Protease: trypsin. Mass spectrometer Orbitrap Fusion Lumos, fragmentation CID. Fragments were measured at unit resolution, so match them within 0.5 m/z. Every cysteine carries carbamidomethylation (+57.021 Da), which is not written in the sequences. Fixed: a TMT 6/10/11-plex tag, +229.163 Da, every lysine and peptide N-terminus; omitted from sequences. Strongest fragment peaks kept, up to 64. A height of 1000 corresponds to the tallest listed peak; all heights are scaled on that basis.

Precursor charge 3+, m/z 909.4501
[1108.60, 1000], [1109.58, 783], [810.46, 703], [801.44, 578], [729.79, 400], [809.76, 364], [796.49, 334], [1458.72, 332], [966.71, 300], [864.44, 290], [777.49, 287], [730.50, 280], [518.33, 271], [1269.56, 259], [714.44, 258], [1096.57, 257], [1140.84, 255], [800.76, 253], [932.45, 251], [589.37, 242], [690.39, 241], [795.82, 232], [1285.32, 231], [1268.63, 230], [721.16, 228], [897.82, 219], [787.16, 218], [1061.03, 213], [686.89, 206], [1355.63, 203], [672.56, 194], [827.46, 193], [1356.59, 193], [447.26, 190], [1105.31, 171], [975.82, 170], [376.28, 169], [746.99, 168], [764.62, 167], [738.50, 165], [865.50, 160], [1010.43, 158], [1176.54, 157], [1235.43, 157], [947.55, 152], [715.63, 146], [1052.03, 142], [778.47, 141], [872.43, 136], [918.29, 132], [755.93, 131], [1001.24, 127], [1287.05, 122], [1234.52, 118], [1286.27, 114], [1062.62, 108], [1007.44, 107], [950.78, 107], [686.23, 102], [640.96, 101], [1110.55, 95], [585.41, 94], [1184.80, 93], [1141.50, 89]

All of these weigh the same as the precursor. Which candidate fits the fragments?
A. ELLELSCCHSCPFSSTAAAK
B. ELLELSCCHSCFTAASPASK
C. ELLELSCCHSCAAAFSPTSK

The answer is A. Matched b and y fragment ions: 25 for A, 17 for B and 17 for C.

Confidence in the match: 99%
Fragment ions: 1108.60 y9, 1109.58 y9+i, 729.79 b10(2+), 809.76 b11(2+), 1458.72 b10, 864.44 y7, 777.49 y6, 518.33 y3, 714.44 b4, 1140.84 b18(2+), 589.37 y4, 690.39 y5, 1268.63 y10, 1355.63 y11, 827.46 b5, 1356.59 y11+i, 447.26 y2, 1105.31 b17(2+), 376.28 y1, 746.99 y12(2+), 865.50 y7+i, 715.63 b4+i, 778.47 y6+i, 1234.52 b8, 1062.62 y17-H2O(2+), 1007.44 y16(2+), 585.41 b3, 1184.80 y19(2+)